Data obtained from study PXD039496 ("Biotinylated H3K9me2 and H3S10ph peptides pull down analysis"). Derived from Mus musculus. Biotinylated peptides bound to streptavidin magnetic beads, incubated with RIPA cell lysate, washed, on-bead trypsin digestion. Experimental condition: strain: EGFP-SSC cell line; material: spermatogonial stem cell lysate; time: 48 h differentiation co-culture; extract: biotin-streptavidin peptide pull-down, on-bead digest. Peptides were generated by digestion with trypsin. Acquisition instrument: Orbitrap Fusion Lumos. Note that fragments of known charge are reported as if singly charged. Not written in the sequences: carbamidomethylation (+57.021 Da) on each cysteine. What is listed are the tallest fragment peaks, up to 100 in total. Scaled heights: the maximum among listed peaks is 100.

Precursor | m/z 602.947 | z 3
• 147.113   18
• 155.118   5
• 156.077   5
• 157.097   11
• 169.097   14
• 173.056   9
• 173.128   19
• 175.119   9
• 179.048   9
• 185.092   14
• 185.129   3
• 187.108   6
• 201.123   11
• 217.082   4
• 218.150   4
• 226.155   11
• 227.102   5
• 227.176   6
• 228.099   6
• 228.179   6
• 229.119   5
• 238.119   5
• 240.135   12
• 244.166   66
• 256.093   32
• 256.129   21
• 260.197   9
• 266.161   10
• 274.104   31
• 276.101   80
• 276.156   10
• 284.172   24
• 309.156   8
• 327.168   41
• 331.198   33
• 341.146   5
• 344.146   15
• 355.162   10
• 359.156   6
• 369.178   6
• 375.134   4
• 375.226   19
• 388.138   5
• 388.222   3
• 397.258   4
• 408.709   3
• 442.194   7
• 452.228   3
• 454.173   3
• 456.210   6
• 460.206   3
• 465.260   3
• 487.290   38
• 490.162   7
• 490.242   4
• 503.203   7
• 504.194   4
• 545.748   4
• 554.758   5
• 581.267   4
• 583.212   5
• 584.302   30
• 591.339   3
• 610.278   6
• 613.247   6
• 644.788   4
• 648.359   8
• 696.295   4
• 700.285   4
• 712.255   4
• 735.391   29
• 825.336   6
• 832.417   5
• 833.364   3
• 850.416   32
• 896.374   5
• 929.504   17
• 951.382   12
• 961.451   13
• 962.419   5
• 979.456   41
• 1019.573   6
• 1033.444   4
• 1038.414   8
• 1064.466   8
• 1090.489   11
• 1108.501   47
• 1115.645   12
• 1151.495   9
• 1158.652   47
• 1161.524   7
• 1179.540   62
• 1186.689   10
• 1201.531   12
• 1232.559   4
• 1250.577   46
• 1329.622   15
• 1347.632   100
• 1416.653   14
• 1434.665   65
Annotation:
  147.11 y1
  284.17 y2
  397.26 y3
  591.34 y5
  648.36 y6
  735.39 y7
  850.42 y8
  979.46 y9
  1108.50 y10
  554.76 y10^2
  1179.54 y11
  1250.58 y12
  1347.63 y13
  1434.67 y14
  173.06 b2
  274.10 b3
  460.21 b5
  266.16 y2-18
  832.42 y8-18
  961.45 y9-18
  1090.49 y10-18
  545.75 y10-18^2
  1161.52 y11-18
  581.27 y11-18^2
  1232.56 y12-18
  1329.62 y13-18
  1416.65 y14-18
  256.09 b3-18
  355.16 b4-18
  442.19 b5-18
  610.28 b7-18
  157.10 int. SP-28
  169.10 int. PA
  173.13 int. TV-28
  185.09 int. SP
  187.11 int. VS
  201.12 int. TV
  217.08 int. DT
  238.12 int. SPA-18
  240.14 int. PAA
  256.13 int. SPA
  327.17 int. SPAA
  369.18 int. PAAE
  613.25 int. PAAEED
Best candidate: GDTVSPAAEEDSGGHIHK
Certainty: very strong
Next best: n/a
PTMs: none
Explained intensity: 57%
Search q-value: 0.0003
From protein: Ribosomal RNA processing protein 1 homolog B (Rrp1b, Q91YK2)
Protein's organism: Mus musculus
Neutral mass: 1805.819 Da
Stretches of unproven order: G1-D2, G14-H15